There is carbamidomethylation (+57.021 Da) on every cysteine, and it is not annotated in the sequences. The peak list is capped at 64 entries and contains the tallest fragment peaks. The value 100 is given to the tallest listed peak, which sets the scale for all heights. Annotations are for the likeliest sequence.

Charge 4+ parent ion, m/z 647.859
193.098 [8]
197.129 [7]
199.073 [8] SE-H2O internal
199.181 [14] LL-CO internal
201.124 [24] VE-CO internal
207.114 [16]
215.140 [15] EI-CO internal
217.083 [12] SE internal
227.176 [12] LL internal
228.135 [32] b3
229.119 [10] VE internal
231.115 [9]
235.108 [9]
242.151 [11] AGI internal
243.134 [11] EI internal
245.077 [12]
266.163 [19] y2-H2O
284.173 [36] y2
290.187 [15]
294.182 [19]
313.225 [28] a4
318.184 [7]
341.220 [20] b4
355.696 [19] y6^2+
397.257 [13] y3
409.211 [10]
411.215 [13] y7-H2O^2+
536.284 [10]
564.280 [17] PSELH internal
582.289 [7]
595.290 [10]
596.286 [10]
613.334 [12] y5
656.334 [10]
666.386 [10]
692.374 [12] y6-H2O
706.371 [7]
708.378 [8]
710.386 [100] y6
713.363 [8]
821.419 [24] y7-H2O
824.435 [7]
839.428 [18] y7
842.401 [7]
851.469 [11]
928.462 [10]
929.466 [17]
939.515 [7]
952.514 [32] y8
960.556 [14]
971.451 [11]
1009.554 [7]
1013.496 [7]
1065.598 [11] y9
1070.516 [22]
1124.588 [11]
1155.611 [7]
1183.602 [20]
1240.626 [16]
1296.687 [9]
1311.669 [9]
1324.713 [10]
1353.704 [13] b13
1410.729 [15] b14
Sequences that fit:
1. VAGIVEEIRDGVDGLLLEPSELHK (very likely)
Monoisotopic mass: 2587.3857 Da
Source protein: Similar to glycosyltransferase (kustc0632, Q1PVW8)
Protein positions: 341-364
Protein's organism: Kuenenia stuttgartiensis
Residues whose order the peaks leave open: V1-G3, V5-D13, S20-E21, H23-K24
Probable second peptide in the scan: EFDECSEIGYIWDFK/3 at m/z 646.62, with y2 294.18, y3 409.21, y4 595.29, y5 708.38, y7 928.46

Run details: The study covers Candidatus Kuenenia stuttgartensis and Candidatus Brocadia sapporoensis. Sample conditions: material: enrichment culture biomass. Protease for the digest: trypsin. MS/MS on Q Exactive, fragmentation by HCD.